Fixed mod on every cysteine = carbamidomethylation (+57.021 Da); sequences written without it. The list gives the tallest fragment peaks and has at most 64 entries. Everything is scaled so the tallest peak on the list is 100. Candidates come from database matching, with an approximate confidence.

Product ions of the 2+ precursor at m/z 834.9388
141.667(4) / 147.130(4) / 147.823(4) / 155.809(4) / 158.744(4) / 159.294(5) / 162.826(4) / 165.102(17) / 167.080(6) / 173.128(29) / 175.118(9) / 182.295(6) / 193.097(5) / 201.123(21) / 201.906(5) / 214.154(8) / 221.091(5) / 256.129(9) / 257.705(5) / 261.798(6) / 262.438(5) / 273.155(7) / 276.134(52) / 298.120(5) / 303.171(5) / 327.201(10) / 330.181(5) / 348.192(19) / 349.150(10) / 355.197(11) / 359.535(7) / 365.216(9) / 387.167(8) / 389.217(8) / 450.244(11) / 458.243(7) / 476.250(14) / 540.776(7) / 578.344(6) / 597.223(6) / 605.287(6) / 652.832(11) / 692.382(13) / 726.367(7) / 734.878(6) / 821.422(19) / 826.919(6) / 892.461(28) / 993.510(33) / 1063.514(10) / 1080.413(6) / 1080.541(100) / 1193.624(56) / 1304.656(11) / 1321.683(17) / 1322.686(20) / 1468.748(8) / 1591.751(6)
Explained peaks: 175.118 y1 +R | 450.244 y3 +FQ | 578.344 y4 +K | 692.382 y5 +N | 821.422 y6 +E | 892.461 y7 +A | 993.510 y8 +T | 1080.541 y9 +S | 540.776 y9(2+) | 1193.624 y10 +L | 1321.683 y11 +Q | 1468.748 y12 +F | 734.878 y12(2+) | 201.123 b2 +SL | 348.192 b3 +F | 476.250 b4 +Q | 1063.514 y9-NH3 | 1304.656 y11-NH3 | 652.832 y11-NH3(2+) | 726.367 y12-NH3(2+) | 330.181 b3-H2O | 458.243 b4-H2O | 173.128 a2 | 276.134 internal FQ | 389.217 internal LFQ | 1322.686 y11 iso1
Likeliest peptide: SLFQLSTAENKFQR [almost certain, 99%]
Modified residues: none; Chemical formula: C74H117N21O23; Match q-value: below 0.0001; Protein: Cytochrome P450 (Fjoh_1643, A5FJE6); Residues: 157-170; Order taken from the database: S1-L2, F12-Q13

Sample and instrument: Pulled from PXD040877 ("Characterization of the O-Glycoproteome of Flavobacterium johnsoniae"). The sample is from Flavobacterium johnsoniae UW101. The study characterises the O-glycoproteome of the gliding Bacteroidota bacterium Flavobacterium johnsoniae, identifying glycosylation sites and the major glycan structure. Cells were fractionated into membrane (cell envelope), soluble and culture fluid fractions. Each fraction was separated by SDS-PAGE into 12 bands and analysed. Digestion: trypsin. Instrument used: Orbitrap Fusion Lumos.